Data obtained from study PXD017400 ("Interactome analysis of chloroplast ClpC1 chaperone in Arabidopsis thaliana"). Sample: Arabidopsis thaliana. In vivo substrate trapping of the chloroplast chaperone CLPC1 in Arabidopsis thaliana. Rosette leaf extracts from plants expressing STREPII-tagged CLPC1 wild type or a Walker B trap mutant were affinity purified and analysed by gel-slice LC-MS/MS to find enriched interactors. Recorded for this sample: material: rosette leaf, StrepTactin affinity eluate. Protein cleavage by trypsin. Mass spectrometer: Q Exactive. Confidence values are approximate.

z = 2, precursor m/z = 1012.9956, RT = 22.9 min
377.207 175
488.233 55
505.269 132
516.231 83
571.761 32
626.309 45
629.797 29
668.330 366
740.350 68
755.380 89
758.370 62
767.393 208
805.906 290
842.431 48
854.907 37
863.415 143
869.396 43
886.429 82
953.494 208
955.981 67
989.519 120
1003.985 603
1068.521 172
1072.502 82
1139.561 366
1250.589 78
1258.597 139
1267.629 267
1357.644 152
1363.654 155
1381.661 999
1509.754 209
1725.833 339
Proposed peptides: {"DAIDTKNQADSVVYQTEK": 0.99}
Monoisotopic mass: 2023.9698 Da; Share of listed intensity explained: 96%; Bond coverage: 12 of 17; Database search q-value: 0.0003; Neutral mass: 2023.977 Da; Stretches of unproven order: D1-I3, S11-V12, T16-K18
Peaks accounted for:
- 377.207: y3
- 488.233: y4-NH3
- 505.269: y4
- 516.231: b5
- 571.761: b11-NH3²⁺
- 626.309: b6-H2O
- 629.797: b12²⁺
- 668.330: y5
- 740.350: b7-H2O
- 755.380: y13²⁺
- 758.370: b7
- 767.393: y6
- 805.906: y14²⁺
- 854.907: y15-NH3²⁺
- 863.415: y15²⁺
- 869.396: b8-NH3
- 886.429: b8
- 953.494: y8
- 1003.985: precursor-H2O²⁺
- 1068.521: y9
- 1072.502: b10
- 1139.561: y10
- 1250.589: y11-NH3
- 1258.597: b12
- 1267.629: y11
- 1357.644: b13
- 1363.654: y12-H2O
- 1381.661: y12
- 1509.754: y13
- 1725.833: y15